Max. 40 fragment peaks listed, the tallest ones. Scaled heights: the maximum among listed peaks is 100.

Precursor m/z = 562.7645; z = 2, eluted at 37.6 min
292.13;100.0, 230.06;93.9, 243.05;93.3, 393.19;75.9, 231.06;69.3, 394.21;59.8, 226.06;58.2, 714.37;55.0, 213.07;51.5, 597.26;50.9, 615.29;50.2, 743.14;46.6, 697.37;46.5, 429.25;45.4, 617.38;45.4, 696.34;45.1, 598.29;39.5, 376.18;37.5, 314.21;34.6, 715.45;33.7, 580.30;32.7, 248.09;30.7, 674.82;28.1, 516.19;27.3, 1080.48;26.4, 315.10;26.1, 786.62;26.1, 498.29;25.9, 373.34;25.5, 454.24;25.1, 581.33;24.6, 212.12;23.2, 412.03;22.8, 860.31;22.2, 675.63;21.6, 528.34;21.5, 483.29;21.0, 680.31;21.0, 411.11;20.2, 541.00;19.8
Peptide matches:
  NQADSVVYQT	almost certain, 99%
PTMs: none
Formula: C47H73N13O19
Precursor error: -0.1 ppm
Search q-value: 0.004
Precursor neutral mass: 1123.514 Da
Peptide ends: one end was not made by the enzyme
Peak assignments:
292.13;100.0 (?), 230.06;93.9 (?), 243.05;93.3 (b2), 393.19;75.9 (?), 231.06;69.3 (?), 394.21;59.8 (?), 226.06;58.2 (b2-NH3), 714.37;55.0 (b7), 213.07;51.5 (?), 597.26;50.9 (b6-H2O), 615.29;50.2 (b6), 743.14;46.6 (?), 697.37;46.5 (?), 429.25;45.4 (b4), 617.38;45.4 (?), 696.34;45.1 (y6), 598.29;39.5 (?), 376.18;37.5 (?), 314.21;34.6 (b3), 715.45;33.7 (?), 580.30;32.7 (?), 248.09;30.7 (y2), 674.82;28.1 (?), 516.19;27.3 (b5), 1080.48;26.4 (?), 315.10;26.1 (?), 786.62;26.1 (?), 498.29;25.9 (b5-H2O), 373.34;25.5 (?), 454.24;25.1 (?), 581.33;24.6 (?), 212.12;23.2 (?), 412.03;22.8 (b4-NH3), 860.31;22.2 (b8-NH3), 675.63;21.6 (?), 528.34;21.5 (?), 483.29;21.0 (?), 680.31;21.0 (?), 411.11;20.2 (y3 or b4-H2O), 541.00;19.8 (?)

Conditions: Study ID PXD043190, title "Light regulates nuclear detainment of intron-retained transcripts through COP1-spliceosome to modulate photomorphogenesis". The specimen is from Arabidopsis thaliana. Sample details: genotype: DCS6 overexpression (YFP tag); treatment: immunoprecipitation bait DCS6 (YFP tag). Proteolytic enzyme: trypsin. The instrument was Orbitrap Fusion, and the fragmentation method was HCD. Expect fragment mass errors of up to 0.5 m/z.